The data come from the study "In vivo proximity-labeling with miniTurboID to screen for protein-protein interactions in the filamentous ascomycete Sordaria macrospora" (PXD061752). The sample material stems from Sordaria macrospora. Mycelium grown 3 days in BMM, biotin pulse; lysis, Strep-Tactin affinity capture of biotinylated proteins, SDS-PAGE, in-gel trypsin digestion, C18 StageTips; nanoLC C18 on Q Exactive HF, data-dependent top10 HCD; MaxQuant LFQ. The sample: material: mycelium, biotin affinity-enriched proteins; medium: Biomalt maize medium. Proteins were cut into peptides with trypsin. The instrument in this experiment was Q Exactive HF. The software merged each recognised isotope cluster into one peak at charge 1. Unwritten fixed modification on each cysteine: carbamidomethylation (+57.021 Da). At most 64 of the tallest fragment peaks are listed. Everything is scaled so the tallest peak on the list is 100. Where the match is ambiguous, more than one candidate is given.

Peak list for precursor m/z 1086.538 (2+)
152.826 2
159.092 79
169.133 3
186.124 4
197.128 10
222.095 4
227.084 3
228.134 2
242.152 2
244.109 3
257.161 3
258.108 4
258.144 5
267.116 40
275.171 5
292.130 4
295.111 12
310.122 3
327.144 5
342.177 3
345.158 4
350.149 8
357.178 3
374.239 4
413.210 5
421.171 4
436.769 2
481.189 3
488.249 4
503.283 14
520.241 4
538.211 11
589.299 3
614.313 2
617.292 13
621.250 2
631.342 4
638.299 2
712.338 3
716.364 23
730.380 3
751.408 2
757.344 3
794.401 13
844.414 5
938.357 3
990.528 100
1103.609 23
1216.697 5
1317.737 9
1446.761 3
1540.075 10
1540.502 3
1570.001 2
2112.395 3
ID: MYWGTSETLLPVYQEVQK
Probability: 0.99
Modifications: none
Calculated monoisotopic mass: 2171.0609 Da
Backbone bonds with an ion: 12 of 17
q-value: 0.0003
Protein: ATP citrate synthase (acl1, A0A8S8ZNB4)
Position in protein: 101-118
Observed mass: 2171.061 Da
Residues whose order the peaks leave open: M1-Y2, T5-E7, P11-V12, Q17-K18
Peaks accounted for:
m/z 159.092: imm(W)
m/z 169.133: internal-PV-CO
m/z 197.128: internal-PV
m/z 228.134: internal-VQ
m/z 244.109: internal-WG
m/z 257.161: y(2)-H2O
m/z 258.108: internal-QE
m/z 258.144: y(2)-NH3
m/z 267.116: a(2)
m/z 275.171: y(2)
m/z 292.130: internal-YQ
m/z 295.111: b(2)
m/z 327.144: internal-WGT-H2O
m/z 345.158: internal-WGT
m/z 350.149: internal-YW
m/z 357.178: internal-QEV
m/z 374.239: y(3)
m/z 421.171: internal-YQE
m/z 481.189: b(3)
m/z 488.249: internal-PVYQ
m/z 503.283: y(4)
m/z 520.241: internal-VYQE
m/z 538.211: b(4)
m/z 614.313: y(5)-NH3
m/z 617.292: internal-PVYQE
m/z 621.250: b(5)-H2O
m/z 631.342: y(5)
m/z 716.364: internal-PVYQEV
m/z 794.401: y(6)
m/z 990.528: y(8)
m/z 1103.609: y(9)
m/z 1216.697: y(10)
m/z 1317.737: y(11)